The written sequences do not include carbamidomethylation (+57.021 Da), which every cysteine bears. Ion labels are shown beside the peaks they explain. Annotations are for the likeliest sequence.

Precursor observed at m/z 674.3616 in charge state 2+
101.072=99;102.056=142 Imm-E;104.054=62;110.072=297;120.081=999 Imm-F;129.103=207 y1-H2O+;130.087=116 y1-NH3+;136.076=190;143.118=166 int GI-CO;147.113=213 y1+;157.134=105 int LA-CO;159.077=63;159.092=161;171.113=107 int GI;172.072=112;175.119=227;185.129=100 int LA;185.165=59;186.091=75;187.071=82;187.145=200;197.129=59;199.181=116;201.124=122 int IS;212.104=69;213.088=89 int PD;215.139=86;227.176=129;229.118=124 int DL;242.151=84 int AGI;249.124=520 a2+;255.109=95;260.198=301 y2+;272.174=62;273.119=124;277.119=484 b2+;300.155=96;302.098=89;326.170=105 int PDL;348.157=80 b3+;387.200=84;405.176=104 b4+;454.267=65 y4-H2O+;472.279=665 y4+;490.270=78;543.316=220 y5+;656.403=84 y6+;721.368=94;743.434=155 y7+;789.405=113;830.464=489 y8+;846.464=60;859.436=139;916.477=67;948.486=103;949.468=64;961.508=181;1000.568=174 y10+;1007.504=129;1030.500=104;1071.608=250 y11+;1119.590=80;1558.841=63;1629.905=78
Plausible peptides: {"FEAGISSLAPDLK": "99%"}
Modifications: none
Molecular formula: C61H98N14O20
Calculated mass: 1346.7082 Da
Matched intensity: 61%
Backbone bonds with an ion: 10 of 12
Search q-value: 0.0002

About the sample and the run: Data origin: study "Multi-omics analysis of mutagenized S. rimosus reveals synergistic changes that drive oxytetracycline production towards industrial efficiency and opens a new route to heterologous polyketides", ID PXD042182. Sample from Streptomyces rimosus subsp. rimosus. Experimental condition: material: cells. Peptides were produced with trypsin as the protease. Tandem mass spectra were obtained on Q Exactive HF. Where isotope peaks gave a fragment's charge, it was converted to its singly charged m/z.